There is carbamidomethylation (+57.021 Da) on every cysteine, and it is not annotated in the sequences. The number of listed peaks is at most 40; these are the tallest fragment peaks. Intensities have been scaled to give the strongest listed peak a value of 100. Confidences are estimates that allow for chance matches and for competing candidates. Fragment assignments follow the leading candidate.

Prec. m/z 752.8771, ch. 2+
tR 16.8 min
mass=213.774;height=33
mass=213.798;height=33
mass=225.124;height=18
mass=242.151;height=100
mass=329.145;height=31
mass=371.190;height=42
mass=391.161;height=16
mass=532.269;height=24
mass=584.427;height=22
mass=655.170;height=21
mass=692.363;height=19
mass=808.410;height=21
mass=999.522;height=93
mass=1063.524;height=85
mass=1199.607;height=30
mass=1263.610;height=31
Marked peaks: 242.151 is b2; 999.522 is y9-CH4SO; 1063.524 is y9; 371.190 is b3; 1263.610 is y11; 1199.607 is y11-CH4SO; 532.269 is y9²⁺; 808.410 is y6; 225.124 is b2-NH3
Putative peptide: LQEAPSAASQM(+15.99)K(+72.02)R
Estimated probability: 0.35

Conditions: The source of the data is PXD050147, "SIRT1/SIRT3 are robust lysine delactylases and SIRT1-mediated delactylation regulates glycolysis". The sample material stems from Homo sapiens. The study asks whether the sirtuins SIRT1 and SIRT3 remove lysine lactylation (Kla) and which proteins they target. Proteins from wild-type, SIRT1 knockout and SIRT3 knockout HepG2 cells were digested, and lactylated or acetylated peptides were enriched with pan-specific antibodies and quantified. Conditions of this sample: strain: HepG2; material: cells; health: hepatoblastoma; genotype: wild type; extract: lysine lactylation peptide enrichment (pan anti-Kla). enzyme=trypsin. Acquired on Q Exactive HF with HCD.